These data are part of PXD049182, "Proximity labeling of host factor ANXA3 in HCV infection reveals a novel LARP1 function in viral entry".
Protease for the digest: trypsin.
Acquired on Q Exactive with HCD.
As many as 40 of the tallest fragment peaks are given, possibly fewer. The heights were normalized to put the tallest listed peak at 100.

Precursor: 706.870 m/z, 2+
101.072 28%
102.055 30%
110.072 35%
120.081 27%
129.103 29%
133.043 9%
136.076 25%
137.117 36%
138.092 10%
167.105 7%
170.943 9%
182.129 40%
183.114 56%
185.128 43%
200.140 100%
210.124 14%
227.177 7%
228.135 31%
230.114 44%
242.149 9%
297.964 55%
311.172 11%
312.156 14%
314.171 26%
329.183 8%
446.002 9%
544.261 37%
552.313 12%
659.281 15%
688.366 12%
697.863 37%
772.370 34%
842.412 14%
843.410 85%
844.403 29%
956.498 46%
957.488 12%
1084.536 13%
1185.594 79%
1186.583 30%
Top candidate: QVTQLAIDTEER[Label:13C(6)15N(4)]
Confidence: 0.99
Modified residues: a heavy SILAC label on R12
Formula: C52[13C]6H99N13[15N]4O23
Calculated mass: 1411.7182 Da
Intensity explained: 60%
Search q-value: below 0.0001
Protein: Eukaryotic translation initiation factor 4 gamma 1 (EIF4G1, Q04637)
Precursor neutral mass: 1411.725 Da
Order not fixed by the main ion series: Q1-V2, T9-E10
What each peak is:
mz,ion
200.140,a2
843.410,y7
1185.594,y10
956.498,y8
230.114,TQ internal
185.128,y1
544.261,y4
697.863,parent-H2O^2+
772.370,y6
228.135,b2
102.055,imm(E)
101.072,a1
314.171,y2
659.281,y5
210.124,b2-H2O
312.156,b3-NH3
552.313,b5-H2O
311.172,b3-H2O
242.149,QL internal
329.183,b3